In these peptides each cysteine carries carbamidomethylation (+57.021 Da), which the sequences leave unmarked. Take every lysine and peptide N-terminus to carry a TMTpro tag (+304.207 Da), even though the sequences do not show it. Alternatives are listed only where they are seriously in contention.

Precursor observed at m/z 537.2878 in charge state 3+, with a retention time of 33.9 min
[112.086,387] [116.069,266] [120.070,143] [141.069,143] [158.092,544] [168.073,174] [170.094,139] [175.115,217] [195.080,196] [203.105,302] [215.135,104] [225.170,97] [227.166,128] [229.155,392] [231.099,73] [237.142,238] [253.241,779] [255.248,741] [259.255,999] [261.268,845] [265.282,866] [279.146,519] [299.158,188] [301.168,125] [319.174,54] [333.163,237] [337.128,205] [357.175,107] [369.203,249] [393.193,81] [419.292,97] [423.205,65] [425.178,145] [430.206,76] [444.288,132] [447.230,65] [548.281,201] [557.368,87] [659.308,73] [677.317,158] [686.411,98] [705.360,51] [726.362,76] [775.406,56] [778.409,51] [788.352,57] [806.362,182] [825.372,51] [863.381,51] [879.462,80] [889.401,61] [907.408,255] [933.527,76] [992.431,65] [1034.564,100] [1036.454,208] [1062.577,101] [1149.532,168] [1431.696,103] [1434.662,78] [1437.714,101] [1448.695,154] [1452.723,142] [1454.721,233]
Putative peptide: RLETEETQGSR
Assignment confidence: 99%
Mods: only the fixed ones | Cleavages seen: 8 of 10 | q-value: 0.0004 | Neutral mass: 1608.842 Da
Fragment annotation:
| m/z | ion |
|---|---|
| 158.092 | y1-NH3 |
| 112.086 | immonium R-NH3 |
| 907.408 | y8 |
| 1036.454 | y9 |
| 548.281 | y5 |
| 806.362 | y7 |
| 1149.532 | y10 |
| 677.317 | y6 |
| 1062.577 | b6 |
| 686.411 | b3-NH3 |
| 557.368 | b2-NH3 |
| 933.527 | b5 |
| 430.206 | y4-NH3 |
| 659.308 | y6-H2O |
| 447.230 | y4 |
| 889.401 | y8-H2O |
| 788.352 | y7-H2O |
| 319.174 | y3 |

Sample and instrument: Species sampled: Cricetulus griseus. Recorded for this sample: run type: fraction series; strain: CHO-K1 GS; material: cells; extract: tryptic peptides, high pH reversed-phase fraction; fraction: fraction 1. Enzymatic digestion was performed using trypsin. Mass spectrometer used: timsTOF Pro.